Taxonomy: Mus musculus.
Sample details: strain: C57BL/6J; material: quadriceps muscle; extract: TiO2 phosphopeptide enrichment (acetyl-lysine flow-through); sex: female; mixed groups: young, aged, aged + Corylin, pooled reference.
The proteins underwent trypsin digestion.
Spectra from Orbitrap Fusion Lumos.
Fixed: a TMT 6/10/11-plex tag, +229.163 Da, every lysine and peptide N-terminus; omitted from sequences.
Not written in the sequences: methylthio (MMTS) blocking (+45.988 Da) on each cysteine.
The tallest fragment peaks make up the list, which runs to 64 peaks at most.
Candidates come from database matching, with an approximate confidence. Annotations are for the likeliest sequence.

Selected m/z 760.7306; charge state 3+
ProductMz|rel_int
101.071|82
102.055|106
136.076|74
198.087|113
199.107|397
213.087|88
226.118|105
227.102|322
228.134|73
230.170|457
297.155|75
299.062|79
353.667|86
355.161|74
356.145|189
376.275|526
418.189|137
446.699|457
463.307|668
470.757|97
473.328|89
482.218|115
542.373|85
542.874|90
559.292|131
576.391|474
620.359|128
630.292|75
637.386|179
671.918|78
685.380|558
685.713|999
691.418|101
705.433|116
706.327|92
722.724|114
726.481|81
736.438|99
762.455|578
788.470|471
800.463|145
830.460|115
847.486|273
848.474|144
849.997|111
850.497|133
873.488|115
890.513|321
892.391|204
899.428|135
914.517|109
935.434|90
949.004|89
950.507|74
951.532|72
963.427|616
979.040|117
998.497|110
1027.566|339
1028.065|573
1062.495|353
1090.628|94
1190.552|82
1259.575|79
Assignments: 101.071 immonium Q, 102.055 immonium E, 228.134 GAV internal, 230.170 whole tag, 376.275 y1, 463.307 y2, 559.292 b3, 576.391 y3, 705.433 y4, 706.327 b4, 762.455 y5, 873.488 y6-NH3, 890.513 y6, 892.391 b6, 899.428 b7-CH4SO, 935.434 a7, 963.427 b7, 998.497 b8-CH4SO, 1062.495 b8, 1090.628 y8, 1190.552 b9, 1259.575 b10-H2O
Rank 1: Q[Deamidated]AEM[Oxidation]EGAVQSIQGELSK, 98%
Mods: deamidation on Q1 and oxidation on M4
Molecular formula: C90[13C]8H164N22[15N]2O35S
Explained intensity: 41%
Backbone bonds with an ion: 12 of 16
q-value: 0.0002
Source protein: Caveolae-associated protein 1 (Cavin1, O54724)
Residues the ladder does not order: Q1-E3, E5-G6, S10-I11